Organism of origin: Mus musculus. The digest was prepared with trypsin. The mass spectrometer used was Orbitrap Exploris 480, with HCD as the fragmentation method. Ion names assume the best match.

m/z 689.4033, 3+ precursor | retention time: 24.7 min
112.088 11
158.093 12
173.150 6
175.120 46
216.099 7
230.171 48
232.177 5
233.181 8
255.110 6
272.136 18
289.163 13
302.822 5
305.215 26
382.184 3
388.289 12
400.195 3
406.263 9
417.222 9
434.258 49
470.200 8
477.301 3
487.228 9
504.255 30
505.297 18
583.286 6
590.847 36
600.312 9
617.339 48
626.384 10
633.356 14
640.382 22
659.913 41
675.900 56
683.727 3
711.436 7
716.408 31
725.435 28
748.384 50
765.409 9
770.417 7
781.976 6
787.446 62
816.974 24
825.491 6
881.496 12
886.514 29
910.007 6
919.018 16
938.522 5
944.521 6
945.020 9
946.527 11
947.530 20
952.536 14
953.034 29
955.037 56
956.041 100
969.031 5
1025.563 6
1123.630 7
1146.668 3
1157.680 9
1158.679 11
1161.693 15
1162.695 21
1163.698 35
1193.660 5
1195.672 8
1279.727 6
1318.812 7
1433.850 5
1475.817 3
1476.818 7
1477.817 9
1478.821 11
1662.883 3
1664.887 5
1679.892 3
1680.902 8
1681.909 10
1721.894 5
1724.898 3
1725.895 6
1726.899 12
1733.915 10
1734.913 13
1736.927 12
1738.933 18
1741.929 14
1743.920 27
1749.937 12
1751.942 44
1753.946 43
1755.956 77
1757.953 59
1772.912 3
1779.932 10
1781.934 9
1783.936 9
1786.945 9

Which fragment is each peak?
y1+ +R at 175.120, y2+ +N at 289.163, y3+ +Q at 417.222, y4+ +S at 504.255, y5+ +L at 617.339, y6+ +V at 716.408, y7+ +A at 787.446, y8+ +V at 886.514, y9+ +K(tmtpro) at 1318.812, y9++ at 659.913, y10+ +D at 1433.850, y12++ +AQ at 816.974, b1+ +(tmtpro)-E at 434.258, b2+ +A at 505.297, b3+ +Q at 633.356, b4+ +D at 748.384, b5++ +K(tmtpro) at 590.847, b6++ +V at 640.382, b7++ +A at 675.900, b8++ +V at 725.435, b9++ +L at 781.976, b10++ +S at 825.491, y1-NH3+ at 158.093, y2-NH3+ at 272.136, y3-NH3+ at 400.195, y4-NH3+ at 487.228, y5-NH3+ at 600.312, y7-NH3+ at 770.417, a1+ at 406.263, a2+ at 477.301, prec-NH3+++ at 683.727, SQ internal at 216.099, R-NH3 immonium at 112.088, tag ion at 305.215

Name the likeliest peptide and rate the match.
1. (tmtpro)-EAQDK(tmtpro)VAVLSQNR, probability 0.99